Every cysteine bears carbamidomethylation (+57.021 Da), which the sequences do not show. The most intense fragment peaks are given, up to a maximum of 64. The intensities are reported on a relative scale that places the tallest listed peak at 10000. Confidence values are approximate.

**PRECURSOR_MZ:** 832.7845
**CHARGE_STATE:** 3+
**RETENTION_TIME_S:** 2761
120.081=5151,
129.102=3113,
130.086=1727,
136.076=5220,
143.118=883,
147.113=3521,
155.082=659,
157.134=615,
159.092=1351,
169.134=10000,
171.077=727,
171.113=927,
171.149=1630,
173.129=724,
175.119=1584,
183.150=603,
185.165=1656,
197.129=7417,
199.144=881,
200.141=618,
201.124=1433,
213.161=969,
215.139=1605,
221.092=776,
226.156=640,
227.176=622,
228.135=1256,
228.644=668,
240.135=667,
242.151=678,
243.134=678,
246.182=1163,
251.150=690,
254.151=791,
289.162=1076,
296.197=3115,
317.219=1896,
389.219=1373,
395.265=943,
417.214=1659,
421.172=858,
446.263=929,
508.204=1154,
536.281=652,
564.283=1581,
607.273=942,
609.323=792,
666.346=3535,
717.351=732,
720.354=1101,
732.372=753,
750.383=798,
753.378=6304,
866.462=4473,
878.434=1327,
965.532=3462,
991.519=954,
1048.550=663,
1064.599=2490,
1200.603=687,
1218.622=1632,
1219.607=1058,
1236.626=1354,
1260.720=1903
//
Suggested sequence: YGPVFSVQLGSTPVVVLSGYEAVK (confidence 0.99)
Modified residues: none
Elemental formula: C117H182N26O34
Calculated mass: 2495.3312 Da
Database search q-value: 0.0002
Stretches of unproven order: Y1-G2, P3-V4, S6-V7, S11-T12, P13-V14
Annotated peaks:
m/z 120.081: imm F
m/z 129.102: y1-H2O+
m/z 130.086: y1-NH3+
m/z 136.076: imm Y
m/z 143.118: internal-LG-CO
m/z 147.113: y1+
m/z 155.082: internal-GP
m/z 169.134: internal-PV-CO
m/z 171.113: internal-LG
m/z 171.149: internal-VV-CO
m/z 173.129: internal-LS-CO
m/z 185.165: internal-VL-CO
m/z 197.129: internal-PV
m/z 199.144: internal-VV
m/z 200.141: internal-VQ-CO
m/z 201.124: internal-LS
m/z 213.161: internal-VL
m/z 221.092: b2+
m/z 228.135: internal-VQ
m/z 242.151: internal-QL
m/z 246.182: y2+
m/z 254.151: internal-GPV
m/z 296.197: internal-PVV
m/z 317.219: y3+
m/z 389.219: a4+
m/z 395.265: internal-PVVV
m/z 417.214: b4+
m/z 421.172: internal-GYEA
m/z 446.263: y4+
m/z 564.283: b5+
m/z 609.323: y5+
m/z 666.346: y6+
m/z 732.372: b7-H2O+
m/z 750.383: b7+
m/z 753.378: y7+
m/z 866.462: y8+
m/z 878.434: b8+
m/z 965.532: y9+
m/z 991.519: b9+
m/z 1048.550: b10+
m/z 1064.599: y10+
m/z 1218.622: b12-H2O+
m/z 1219.607: b12-NH3+
m/z 1236.626: b12+
m/z 1260.720: y12+

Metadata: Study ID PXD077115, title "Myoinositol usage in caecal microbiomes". The material is from Gallus gallus. The digest was prepared with trypsin. Instrument: Q Exactive HF, HCD.